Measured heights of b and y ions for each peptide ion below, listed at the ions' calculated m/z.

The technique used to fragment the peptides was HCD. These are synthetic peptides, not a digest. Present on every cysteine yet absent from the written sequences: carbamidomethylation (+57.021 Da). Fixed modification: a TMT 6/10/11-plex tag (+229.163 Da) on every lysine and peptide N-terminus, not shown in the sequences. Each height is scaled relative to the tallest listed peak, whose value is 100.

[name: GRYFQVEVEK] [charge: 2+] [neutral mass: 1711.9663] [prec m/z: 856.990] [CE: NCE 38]
# Mass;rel_int;ion
287.19;5.0;b1
376.28;100.0;y1
443.29;21.0;b2
505.32;30.0;y2
555.30;12.0;b7²⁺
604.39;28.0;y3
604.83;5.0;b8²⁺
606.36;4.0;b3
669.36;11.0;b9²⁺
713.90;4.0;y9²⁺
733.43;19.0;y4
753.42;5.0;b4
832.50;15.0;y5
881.48;7.0;b5
960.56;6.0;y6
980.55;4.0;b6
1107.62;8.0;y7
1109.59;25.0;b7
1208.66;7.0;b8
1270.69;11.0;y8
1337.71;24.0;b9
END

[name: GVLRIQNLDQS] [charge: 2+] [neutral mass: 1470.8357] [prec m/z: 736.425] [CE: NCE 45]
# Mass;rel_int;ion
106.05;9.3;y1
234.11;3.7;y2
287.19;37.0;b1
386.26;100.0;b2
448.80;11.1;b6²⁺
499.34;62.9;b3
505.82;20.4;b7²⁺
562.36;3.7;b8²⁺
619.87;38.9;b9²⁺
655.45;9.3;b4
683.90;1.9;b10²⁺
768.53;7.4;b5
896.59;3.7;b6
1010.63;13.0;b7
1238.74;3.7;b9
END

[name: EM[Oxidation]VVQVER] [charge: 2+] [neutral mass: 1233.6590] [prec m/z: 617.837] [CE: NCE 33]
# Mass;rel_int;ion
175.12;100.0;y1
304.16;9.0;y2
359.21;36.0;b1
403.23;4.0;y3
506.25;8.0;b2
531.29;4.0;y4
605.32;21.0;b3
630.36;15.0;y5
704.39;24.0;b4
729.43;18.0;y6
832.44;28.0;b5
876.46;7.0;y7
931.51;12.0;b6
1060.55;20.0;b7
END

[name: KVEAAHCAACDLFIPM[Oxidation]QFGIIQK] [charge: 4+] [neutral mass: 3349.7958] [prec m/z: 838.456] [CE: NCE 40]
# Mass;rel_int;ion
365.56;4.0;b6³⁺
376.28;35.0;y1
408.27;4.0;b3²⁺
418.91;12.0;b7³⁺
442.58;14.0;b8³⁺
443.79;6.0;b4²⁺
466.26;11.0;b9³⁺
479.31;20.0;b5²⁺
504.33;42.0;y2
519.61;2.0;b10³⁺
547.84;40.0;b6²⁺
557.95;50.0;b11³⁺
587.43;6.0;b1
595.64;2.0;b12³⁺
617.42;44.0;y3
627.86;32.0;b7²⁺
653.87;3.0;y9²⁺
663.37;34.0;b8²⁺
686.50;3.0;b2
698.89;29.0;b9²⁺
730.50;8.0;y4
778.91;6.0;b10²⁺
787.52;29.0;y5
815.54;8.0;b3
836.42;100.0;b11²⁺
886.58;9.0;b4
892.96;19.0;b12²⁺
934.59;13.0;y6
957.61;16.0;b5
966.50;7.0;b13²⁺
1062.65;6.0;y7
1094.67;6.0;b6
1306.74;2.0;y9
END

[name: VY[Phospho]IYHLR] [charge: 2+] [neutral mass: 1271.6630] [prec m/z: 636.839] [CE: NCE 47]
# Mass;rel_int;ion
175.12;100.0;y1
288.20;28.0;y2
329.24;54.0;b1
425.26;15.0;y3
572.27;63.0;b2
588.33;8.0;y4
685.35;35.0;b3
701.41;4.0;y5
848.42;18.0;b4
944.44;2.0;y6
END

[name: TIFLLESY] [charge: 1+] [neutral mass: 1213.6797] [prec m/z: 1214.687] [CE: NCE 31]
# Mass;rel_int;ion
269.11;2.0;y2
331.22;39.0;b1
444.30;60.0;b2
591.37;100.0;b3
704.45;90.0;b4
817.54;38.0;b5
946.58;28.0;b6
1033.61;10.0;b7
END

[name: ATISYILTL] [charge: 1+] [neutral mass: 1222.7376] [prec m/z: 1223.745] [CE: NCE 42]
# Mass;rel_int;ion
233.15;1.0;y2
301.21;73.0;b1
402.26;100.0;b2
515.34;42.0;b3
602.37;62.0;b4
765.43;9.0;b5
878.52;1.0;b6
END